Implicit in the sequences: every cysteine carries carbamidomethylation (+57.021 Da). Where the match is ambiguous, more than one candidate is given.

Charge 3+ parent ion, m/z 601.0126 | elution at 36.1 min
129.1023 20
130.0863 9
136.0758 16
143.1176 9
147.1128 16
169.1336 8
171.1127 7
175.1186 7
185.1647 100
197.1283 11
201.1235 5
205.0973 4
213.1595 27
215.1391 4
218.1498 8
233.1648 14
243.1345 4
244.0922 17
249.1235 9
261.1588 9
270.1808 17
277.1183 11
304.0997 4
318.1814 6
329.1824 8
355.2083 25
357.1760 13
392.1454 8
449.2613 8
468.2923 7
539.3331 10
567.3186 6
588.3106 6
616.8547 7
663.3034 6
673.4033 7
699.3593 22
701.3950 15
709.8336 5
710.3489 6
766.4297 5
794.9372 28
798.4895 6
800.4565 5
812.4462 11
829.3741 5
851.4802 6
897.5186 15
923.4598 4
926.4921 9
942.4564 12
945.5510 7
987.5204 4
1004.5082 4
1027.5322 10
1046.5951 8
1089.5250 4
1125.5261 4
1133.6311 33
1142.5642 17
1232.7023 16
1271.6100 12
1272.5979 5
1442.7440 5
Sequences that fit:
1. VLGGEIVSTFGRPELVK (0.99)
Modifications: none
Calculated monoisotopic mass: 1800.0145 Da
Share of listed intensity explained: 51%
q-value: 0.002
Precursor neutral mass: 1800.016 Da
Termini: one end was not made by the enzyme
Order not shown by the fragments: G4-I6, G11-V16
Peaks accounted for:
  129.1023 y1-H2O
  130.0863 y1-NH3
  143.1176 internal-LG-CO
  147.1128 y1
  171.1127 internal-LG
  185.1647 a2
  205.0973 internal-FG
  213.1595 b2
  215.1391 internal-EI-CO
  243.1345 internal-EI
  244.0922 internal-GGE
  249.1235 internal-TF
  270.1808 b3
  357.1760 internal-LGGE
  567.3186 y10++
  616.8547 y11++
  766.4297 y14++
  794.9372 y15++
  798.4895 y7
  851.4802 y16++
  945.5510 y8
  1046.5951 y9
  1133.6311 y10
  1232.7023 y11

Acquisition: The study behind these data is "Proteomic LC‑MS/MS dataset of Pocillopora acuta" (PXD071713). The analysed material came from Pocillopora acuta. Sample conditions: material: whole larvae (pool of 10); time: planula larva. Digestion of the proteins employed trypsin. Instrument: Q Exactive HF, HCD.